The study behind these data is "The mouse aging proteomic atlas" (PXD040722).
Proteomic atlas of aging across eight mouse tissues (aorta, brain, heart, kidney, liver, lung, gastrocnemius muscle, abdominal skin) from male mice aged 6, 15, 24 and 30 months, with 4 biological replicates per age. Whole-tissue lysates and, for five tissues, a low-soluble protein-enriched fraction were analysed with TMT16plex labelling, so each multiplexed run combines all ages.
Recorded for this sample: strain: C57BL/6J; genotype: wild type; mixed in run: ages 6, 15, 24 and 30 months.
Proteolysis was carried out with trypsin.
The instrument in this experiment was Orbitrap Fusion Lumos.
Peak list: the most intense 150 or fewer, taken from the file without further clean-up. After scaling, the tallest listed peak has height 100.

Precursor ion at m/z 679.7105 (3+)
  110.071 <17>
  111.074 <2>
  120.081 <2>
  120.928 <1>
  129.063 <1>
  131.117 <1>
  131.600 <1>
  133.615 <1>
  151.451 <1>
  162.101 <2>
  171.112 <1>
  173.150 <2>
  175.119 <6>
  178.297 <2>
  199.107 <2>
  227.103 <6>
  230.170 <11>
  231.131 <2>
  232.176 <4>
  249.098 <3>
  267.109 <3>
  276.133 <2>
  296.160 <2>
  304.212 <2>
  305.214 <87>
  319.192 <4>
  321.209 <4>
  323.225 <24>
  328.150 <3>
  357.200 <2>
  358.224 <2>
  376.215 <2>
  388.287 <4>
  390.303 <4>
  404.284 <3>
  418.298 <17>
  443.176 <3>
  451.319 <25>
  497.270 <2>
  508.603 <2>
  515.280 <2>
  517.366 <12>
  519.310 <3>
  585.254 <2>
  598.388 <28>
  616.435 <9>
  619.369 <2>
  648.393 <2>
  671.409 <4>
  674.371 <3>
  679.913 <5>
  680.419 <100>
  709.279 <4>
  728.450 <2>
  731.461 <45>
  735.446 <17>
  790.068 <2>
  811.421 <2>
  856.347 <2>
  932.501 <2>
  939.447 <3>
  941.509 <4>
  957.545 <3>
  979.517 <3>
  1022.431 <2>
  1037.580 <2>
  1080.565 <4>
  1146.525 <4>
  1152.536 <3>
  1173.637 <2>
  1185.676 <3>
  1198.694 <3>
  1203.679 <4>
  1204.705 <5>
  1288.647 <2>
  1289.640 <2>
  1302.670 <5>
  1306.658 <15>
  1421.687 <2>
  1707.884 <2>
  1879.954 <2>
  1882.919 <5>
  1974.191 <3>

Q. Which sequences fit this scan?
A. {"(+304.21)-LVVDPETDEHFK(+304.21)": 0.99}

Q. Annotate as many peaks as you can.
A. 110.071 Imm-H, 111.074 Imm-H M+1, 120.081 Imm-F, 199.107 int(PE-CO), 227.103 int(PE), 249.098 int(EH-H2O), 267.109 int(EH), 305.214 cleaved tag, 328.150 int(PET), 390.303 a1, 418.298 b1, 443.176 int(DPET), 451.319 y1, 517.366 b2, 598.388 y2, 616.435 b3, 709.279 int(PETDEH), 731.461 b4, 735.446 y3, 979.517 y5, 1080.565 y6, 1173.637 b8, 1288.647 y8-H2O, 1289.640 y8-NH3, 1302.670 b9, 1306.658 y8, 1421.687 y9